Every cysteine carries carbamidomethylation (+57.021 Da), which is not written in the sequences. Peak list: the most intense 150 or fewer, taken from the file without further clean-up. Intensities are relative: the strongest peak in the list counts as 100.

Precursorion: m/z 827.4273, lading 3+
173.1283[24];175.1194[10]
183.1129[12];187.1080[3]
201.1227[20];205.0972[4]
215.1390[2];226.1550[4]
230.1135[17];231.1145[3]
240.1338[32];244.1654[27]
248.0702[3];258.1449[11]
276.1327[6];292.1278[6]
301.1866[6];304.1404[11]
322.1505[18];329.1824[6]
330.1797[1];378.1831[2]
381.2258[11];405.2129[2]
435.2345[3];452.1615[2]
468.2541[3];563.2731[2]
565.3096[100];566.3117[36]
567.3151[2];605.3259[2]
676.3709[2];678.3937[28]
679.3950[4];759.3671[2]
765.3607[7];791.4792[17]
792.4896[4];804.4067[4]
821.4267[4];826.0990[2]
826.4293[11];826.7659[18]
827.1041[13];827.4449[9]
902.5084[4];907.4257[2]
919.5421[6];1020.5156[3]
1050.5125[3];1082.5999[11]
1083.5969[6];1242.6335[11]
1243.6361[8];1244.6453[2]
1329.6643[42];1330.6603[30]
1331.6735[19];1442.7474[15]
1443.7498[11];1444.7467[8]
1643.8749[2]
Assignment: VTGAFGFASSLISCYQLLPSHPK - 99%
PTMs: only the fixed ones | Molecular formula: C114H174N28O32S | Calculated monoisotopic mass: 2479.2570 Da | Matched intensity: 87% | Cleavages seen: 14 of 22 | Protein: Peroxisomal membrane protein 11C (PEX11C, Q9LQ73) | Protein's organism: Arabidopsis thaliana | Measured neutral mass: 2479.260 Da | Stretches of unproven order: V1-T2, F5-L11, P22-K23
Fragment matches:
a2	173.1283
b2-H2O	183.1129
b2	201.1227
int FG	205.0972
y2-H2O	226.1550
int TGA	230.1135
int TGA iso1	231.1145
b3-H2O	240.1338
y2	244.1654
int SC	248.0702
b3	258.1449
int GAF	276.1327
int YQ	292.1278
a4	301.1866
int PSH-H2O	304.1404
int PSH	322.1505
b4	329.1824
y3	381.2258
int YQL	405.2129
int LPSH	435.2345
int CYQ	452.1615
y4	468.2541
y5	565.3096
y5 iso1	566.3117
y5 iso2	567.3151
y6	678.3937
y6 iso1	679.3950
y7	791.4792
y7 iso1	792.4896
parent-H2O+++	821.4267
y8-NH3	902.5084
b10-H2O	907.4257
y8	919.5421
b11-H2O	1020.5156
y9	1082.5999
y9 iso1	1083.5969
y10	1242.6335
y10 iso1	1243.6361
y10 iso2	1244.6453
y11	1329.6643
y11 iso1	1330.6603
y11 iso2	1331.6735
y12	1442.7474
y12 iso1	1443.7498
y12 iso2	1444.7467

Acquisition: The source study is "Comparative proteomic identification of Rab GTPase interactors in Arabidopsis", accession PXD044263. The sample was taken from Arabidopsis thaliana. Sample conditions: strain: Col-0; material: roots; treatment: naphthyl acetic acid; dose: 5 µM; time: 3 days after treatment (17 days growth); medium: 0.3x Murashige and Skoog, 1% sucrose, liquid; extract: anti-GFP co-immunoprecipitation of crosslinked microsomes. Proteins were cut into peptides with trypsin. Mass spectrometer: Q Exactive.